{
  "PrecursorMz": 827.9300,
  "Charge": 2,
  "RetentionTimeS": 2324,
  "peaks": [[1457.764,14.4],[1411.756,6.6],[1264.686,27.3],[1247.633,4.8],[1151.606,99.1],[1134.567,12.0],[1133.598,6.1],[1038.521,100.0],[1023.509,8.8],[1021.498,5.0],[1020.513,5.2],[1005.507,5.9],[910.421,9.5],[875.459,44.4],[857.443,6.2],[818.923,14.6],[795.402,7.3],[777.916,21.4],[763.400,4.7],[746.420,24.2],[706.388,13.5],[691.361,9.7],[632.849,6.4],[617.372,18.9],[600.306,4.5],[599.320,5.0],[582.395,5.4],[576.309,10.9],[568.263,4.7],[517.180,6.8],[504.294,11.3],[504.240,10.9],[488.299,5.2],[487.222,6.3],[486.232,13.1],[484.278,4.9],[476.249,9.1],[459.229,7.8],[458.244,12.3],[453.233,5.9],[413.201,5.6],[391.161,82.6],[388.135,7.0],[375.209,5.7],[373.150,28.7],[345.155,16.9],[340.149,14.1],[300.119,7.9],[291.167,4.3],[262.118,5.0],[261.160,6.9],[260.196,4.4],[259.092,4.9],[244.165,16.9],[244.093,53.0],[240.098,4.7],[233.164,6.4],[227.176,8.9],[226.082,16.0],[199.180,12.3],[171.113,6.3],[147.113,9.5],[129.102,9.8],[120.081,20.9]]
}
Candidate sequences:
1. ENFILYEEIGRGSK - strong
Modifications: none | Elemental formula: C74H115N19O24 | Backbone bonds with an ion: 11 of 13 | Stretches of unproven order: G10-R11, G12-S13
Assignments: 120.081 imm. F | 129.102 y1-H2O+ | 147.113 y1+ | 171.113 internal IG | 199.180 internal IL-CO | 226.082 b2-H2O+ | 227.176 internal IL | 233.164 internal FI-CO | 244.093 b2+ | 259.092 internal EE | 261.160 internal FI | 262.118 internal NF | 291.167 y3+ | 373.150 b3-H2O+ | 391.161 b3+ | 476.249 a4+ | 486.232 b4-H2O+ | 487.222 b4-NH3+ | 504.240 b4+ | 504.294 y5+ | 576.309 y10++ | 599.320 b5-H2O+ | 600.306 b5-NH3+ | 617.372 y6+ | 632.849 y11++ | 706.388 y12++ | 746.420 y7+ | 763.400 y13++ | 818.923 precursor-H2O++ | 857.443 y8-H2O+ | 875.459 y8+ | 1020.513 y9-H2O+ | 1021.498 y9-NH3+ | 1038.521 y9+ | 1133.598 y10-H2O+ | 1151.606 y10+ | 1264.686 y11+ | 1411.756 y12+

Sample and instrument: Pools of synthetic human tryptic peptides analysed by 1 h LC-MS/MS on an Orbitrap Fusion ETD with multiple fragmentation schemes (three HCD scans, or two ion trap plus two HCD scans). Conditions of this sample: run type: standard. The spectra were recorded with HCD fragmentation. The sample consists of synthetic peptides.